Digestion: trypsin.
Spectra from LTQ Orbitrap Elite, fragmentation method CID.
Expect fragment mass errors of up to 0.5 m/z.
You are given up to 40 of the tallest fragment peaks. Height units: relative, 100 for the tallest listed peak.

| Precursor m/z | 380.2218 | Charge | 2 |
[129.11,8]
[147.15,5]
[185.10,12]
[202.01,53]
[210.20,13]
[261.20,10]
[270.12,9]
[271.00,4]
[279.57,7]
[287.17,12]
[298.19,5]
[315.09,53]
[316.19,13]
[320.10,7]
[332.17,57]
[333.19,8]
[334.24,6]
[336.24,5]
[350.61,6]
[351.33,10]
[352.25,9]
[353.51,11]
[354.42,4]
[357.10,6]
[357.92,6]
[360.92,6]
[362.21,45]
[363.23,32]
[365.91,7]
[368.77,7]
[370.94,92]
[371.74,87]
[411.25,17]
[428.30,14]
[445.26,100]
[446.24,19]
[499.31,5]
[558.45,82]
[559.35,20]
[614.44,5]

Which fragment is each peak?
y1 at 147.15, y2 at 261.20, y3 at 332.17, y4 at 445.26, y5 at 558.45, b2 at 202.01, b3 at 315.09, b4 at 428.30, b5 at 499.31, y1-H2O at 129.11, b2-NH3 at 185.10, b3-NH3 at 298.19, b4-NH3 at 411.25, a3 at 287.17, p-H2O 2+ at 370.94, y4 iso1 at 446.24, y5 iso1 at 559.35

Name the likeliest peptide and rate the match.
* SNIIANK, probability 99%

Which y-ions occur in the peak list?
y1, y2, y3, y4 and y5.

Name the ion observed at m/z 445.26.
The peak at m/z 445.26 is the ion y4, which here means the last 4 residues (IANK), charge 1+.